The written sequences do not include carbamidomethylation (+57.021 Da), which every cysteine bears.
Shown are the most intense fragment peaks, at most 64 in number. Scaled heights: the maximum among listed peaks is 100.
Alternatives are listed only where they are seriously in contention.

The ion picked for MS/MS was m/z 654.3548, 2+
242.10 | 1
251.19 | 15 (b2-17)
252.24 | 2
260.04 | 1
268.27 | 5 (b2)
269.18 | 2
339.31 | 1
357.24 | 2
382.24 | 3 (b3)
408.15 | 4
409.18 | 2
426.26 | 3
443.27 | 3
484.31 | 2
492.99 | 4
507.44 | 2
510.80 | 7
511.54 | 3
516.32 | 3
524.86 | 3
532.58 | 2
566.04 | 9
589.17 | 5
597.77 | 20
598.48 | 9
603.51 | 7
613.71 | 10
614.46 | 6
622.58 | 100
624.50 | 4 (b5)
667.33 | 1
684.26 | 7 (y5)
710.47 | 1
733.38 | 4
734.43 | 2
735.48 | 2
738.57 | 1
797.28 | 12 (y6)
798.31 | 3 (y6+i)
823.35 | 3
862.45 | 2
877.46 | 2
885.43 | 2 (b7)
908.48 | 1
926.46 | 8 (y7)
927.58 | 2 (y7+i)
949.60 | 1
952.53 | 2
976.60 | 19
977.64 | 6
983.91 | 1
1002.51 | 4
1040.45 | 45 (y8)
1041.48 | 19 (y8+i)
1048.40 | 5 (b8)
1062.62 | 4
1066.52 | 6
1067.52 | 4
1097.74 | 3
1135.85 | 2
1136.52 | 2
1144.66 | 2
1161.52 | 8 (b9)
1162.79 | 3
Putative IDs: {"(+26.02)-IKNEINM(+15.99)YIK": "doubtful, 35%"}
Precursor neutral mass: 1306.695 Da

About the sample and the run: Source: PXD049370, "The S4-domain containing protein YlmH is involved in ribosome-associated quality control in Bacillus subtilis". The sample comes from Bacillus subtilis subsp. subtilis str. 168. Recorded for this sample: strain: 168; material: cells; medium: LB; extract: anti-FLAG affinity pull-down, in-gel tryptic digest. Protease for the digest: trypsin. What were the spectra measured on? Q Exactive Plus. Low-resolution MS/MS; allow 0.5 m/z on fragment masses.